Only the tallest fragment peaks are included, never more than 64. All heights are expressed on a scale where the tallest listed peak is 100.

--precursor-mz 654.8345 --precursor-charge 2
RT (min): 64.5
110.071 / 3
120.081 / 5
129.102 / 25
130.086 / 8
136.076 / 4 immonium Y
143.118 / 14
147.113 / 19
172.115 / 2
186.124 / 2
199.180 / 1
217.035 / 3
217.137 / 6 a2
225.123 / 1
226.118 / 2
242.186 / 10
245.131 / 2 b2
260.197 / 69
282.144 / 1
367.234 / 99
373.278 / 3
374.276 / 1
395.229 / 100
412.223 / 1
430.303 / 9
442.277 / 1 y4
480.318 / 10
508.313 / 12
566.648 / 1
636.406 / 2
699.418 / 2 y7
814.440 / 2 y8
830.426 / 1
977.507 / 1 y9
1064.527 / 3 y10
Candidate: MLSYDSGIGLPR
Confidence: 90%
PTMs: none
Formula: C57H93N15O18S
Calculated monoisotopic mass: 1307.6544 Da
Precursor error: +0.1 ppm
Explained intensity: 5%
Cleavages seen: 5 of 11
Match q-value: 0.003
Protein: Ataxin 2-like (Atxn2l, Q3TGG2)
Residues: 1-12
Precursor neutral mass: 1307.654 Da

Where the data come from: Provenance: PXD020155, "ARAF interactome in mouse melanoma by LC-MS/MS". This sample is of Mus musculus origin. Sample conditions: strain: NRAS-mutated mouse melanoma cells; material: cultured melanoma cells; medium: HAM F-12 with 10% fetal bovine serum; extract: anti-ARAF immunoprecipitation, on-bead tryptic digest. The protein sample was treated with trypsin for digestion. The instrument was Q Exactive HF-X, and the fragmentation method was HCD.